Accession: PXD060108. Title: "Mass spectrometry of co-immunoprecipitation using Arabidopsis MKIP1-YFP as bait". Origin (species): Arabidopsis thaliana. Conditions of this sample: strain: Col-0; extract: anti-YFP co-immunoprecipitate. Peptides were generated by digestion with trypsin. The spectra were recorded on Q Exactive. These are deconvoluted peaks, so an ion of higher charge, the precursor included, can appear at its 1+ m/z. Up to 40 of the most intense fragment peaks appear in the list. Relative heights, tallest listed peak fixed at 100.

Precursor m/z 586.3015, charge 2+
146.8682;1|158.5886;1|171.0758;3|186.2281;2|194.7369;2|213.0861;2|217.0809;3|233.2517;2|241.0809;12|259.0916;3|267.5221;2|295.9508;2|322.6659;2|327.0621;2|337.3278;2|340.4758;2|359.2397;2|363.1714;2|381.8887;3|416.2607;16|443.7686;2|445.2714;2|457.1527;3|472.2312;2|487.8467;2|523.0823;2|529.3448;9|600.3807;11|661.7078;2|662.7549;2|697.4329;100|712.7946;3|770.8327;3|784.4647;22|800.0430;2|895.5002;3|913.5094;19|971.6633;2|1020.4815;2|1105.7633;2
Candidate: EEESPALGAIR
Estimated confidence: 99%
Elemental formula: C49H82N14O19
Monoisotopic mass: 1170.5881 Da
Precursor error: +0.3 ppm
Explained intensity: 77%
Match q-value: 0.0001
Measured neutral mass: 1170.588 Da
Marked peaks: 697.43 is y_7, 784.46 is y_8, 913.51 is y_9, 416.26 is y_4, 241.08 is b_2-H2O, 600.38 is y_6, 529.34 is y_5, 217.08 is ES internal, 895.50 is y_9-H2O, 457.15 is b_4-H2O, 259.09 is b_2, 359.24 is y_3